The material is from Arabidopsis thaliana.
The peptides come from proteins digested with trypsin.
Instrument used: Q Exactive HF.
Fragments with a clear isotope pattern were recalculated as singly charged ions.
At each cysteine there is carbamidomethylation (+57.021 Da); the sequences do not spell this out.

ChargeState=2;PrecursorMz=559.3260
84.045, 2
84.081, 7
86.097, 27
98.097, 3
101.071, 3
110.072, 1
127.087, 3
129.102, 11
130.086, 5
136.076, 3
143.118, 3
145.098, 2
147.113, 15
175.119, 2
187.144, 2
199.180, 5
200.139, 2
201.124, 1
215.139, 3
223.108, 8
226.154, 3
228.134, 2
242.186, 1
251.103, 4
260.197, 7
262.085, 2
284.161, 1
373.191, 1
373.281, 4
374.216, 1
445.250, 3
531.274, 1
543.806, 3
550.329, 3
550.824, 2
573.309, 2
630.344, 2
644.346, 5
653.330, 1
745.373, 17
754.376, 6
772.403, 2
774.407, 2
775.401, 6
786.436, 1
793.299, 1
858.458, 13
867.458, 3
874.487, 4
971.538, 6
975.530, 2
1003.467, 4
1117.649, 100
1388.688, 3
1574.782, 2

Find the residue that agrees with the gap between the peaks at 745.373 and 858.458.
The interval measures 113.085 and matches leucine or isoleucine (L/I), residue mass 113.084.

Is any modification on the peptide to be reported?
No, none to report.

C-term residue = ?
Lysine (K).

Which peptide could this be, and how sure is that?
{"KSSDIVDLLK": "secure, 99%"}

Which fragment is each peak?
imm. K-17 = 84.081, imm. L/I = 86.097, y(1)-18 = 129.102, y(1)-17 = 130.086, y(1) = 147.113, y(2)-18 = 242.186, y(2) = 260.197, b(7)^2+ = 373.191, y(3) = 373.281, b(5) = 531.274, b(6) = 630.344, b(7) = 745.373, b(8) = 858.458, b(9) = 971.538, parent = 1117.649

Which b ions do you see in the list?
b5, b6, b7, b8 and b9.

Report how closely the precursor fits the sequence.
A theoretical m/z of 559.3268 puts the error at -1.4 ppm.